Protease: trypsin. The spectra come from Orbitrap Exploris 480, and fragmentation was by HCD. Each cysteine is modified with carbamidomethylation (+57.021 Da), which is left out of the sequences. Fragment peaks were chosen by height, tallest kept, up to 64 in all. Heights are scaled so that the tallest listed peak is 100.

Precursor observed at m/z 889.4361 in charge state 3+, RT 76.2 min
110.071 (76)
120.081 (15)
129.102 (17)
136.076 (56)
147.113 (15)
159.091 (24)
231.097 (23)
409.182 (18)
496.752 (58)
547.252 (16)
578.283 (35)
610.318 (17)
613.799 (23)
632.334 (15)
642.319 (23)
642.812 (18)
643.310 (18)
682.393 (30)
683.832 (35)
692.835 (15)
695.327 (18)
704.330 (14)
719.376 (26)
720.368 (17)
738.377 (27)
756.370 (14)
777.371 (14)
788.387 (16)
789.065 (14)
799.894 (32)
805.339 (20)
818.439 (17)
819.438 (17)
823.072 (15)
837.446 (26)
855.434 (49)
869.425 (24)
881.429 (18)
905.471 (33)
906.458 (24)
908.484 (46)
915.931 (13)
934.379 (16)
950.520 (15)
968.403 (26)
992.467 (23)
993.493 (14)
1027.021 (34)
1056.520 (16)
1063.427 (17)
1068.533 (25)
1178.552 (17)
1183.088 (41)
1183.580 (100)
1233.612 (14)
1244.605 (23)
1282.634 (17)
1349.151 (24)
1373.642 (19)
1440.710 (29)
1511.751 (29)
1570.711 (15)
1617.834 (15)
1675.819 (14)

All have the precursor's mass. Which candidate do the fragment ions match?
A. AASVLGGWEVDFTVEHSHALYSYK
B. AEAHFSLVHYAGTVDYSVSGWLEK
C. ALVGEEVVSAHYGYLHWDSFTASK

B: AEAHFSLVHYAGTVDYSVSGWLEK. Match counts for b and y ions: 1 for A, 21 for B and 1 for C.

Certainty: 0.99
Assignments: 147.113: y1 | 632.334: y5 | 719.376: y6 | 818.439: y7 | 905.471: y8 | 1068.533: y9 | 1183.580: y10 | 1282.634: y11 | 1440.710: y13 | 1511.751: y14 | 1233.612: y22 2+ | 409.182: b4 | 756.370: b7 | 855.434: b8 | 496.752: b9 2+ | 578.283: b10 2+ | 613.799: b11 2+ | 642.319: b12 2+ | 692.835: b13 2+ | 799.894: b15 2+ | 881.429: b16 2+ | 129.102: y1-H2O | 683.832: b13-H2O 2+ | 915.931: b17-H2O 2+ | 110.071: imm H | 120.081: imm F | 136.076: imm Y | 159.091: imm W | 819.438: y7 isotope